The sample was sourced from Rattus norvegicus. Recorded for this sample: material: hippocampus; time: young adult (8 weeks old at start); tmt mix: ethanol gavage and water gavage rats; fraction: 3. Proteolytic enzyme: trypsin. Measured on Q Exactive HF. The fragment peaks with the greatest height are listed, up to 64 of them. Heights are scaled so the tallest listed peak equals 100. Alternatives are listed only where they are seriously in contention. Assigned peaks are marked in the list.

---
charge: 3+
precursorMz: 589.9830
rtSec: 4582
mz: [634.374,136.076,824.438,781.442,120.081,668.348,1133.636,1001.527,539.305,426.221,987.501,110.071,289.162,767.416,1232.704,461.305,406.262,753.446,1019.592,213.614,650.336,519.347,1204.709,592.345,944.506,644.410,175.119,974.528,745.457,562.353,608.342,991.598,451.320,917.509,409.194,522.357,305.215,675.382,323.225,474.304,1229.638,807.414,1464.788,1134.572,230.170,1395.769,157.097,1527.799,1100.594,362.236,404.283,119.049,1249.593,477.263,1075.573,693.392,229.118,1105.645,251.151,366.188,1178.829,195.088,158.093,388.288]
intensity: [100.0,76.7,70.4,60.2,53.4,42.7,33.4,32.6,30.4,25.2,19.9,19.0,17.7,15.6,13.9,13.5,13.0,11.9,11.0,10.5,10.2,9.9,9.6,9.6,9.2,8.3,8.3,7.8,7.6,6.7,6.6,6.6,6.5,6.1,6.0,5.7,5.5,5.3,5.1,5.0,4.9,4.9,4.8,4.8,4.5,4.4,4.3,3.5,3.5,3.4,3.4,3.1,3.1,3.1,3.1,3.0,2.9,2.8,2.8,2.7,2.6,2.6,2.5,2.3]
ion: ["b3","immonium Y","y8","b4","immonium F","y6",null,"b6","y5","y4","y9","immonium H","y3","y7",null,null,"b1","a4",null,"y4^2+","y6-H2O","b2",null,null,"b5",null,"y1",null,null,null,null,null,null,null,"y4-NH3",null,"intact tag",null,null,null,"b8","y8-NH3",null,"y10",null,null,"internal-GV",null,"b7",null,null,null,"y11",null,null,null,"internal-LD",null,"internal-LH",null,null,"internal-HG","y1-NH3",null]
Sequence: [+304.2071]-TLDFYGVELHGGR
Estimated confidence: almost certain
Could also be: none in contention
Explained intensity: 76%
Bond coverage: 11 of 12
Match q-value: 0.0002
Order not fixed by the main ion series: none